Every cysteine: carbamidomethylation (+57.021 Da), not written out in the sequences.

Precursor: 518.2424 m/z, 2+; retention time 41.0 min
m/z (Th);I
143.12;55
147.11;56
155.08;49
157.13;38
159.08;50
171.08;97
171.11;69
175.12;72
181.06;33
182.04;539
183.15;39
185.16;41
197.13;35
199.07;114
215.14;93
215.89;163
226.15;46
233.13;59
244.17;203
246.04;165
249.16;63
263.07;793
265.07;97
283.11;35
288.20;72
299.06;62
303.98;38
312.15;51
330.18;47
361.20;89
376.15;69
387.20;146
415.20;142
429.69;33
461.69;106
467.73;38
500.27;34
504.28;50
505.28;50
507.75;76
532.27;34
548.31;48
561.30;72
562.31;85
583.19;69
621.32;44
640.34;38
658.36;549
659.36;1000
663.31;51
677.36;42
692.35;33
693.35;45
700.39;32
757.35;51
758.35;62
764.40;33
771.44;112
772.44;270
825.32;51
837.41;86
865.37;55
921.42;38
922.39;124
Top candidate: LGSDMEDLR, probability 90%
Mods: none; Chemical formula: C41H70N12O17S; Monoisotopic mass: 1034.4703 Da; Cleavages seen: 6 of 8; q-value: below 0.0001; Residues the ladder does not order: S3-D4, E6-D7
Fragment annotation: y8 922.39 | y1 175.12 | y2 288.20 | b2 171.11 | y7 865.37 | a2 143.12 | y5 663.31 | y4 532.27

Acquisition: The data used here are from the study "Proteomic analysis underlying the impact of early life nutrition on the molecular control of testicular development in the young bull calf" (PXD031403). Sample organism: Bos taurus. Recorded for this sample: material: testes parenchyma. Cleavage enzyme: trypsin. Which instrument and fragmentation? Q Exactive and HCD.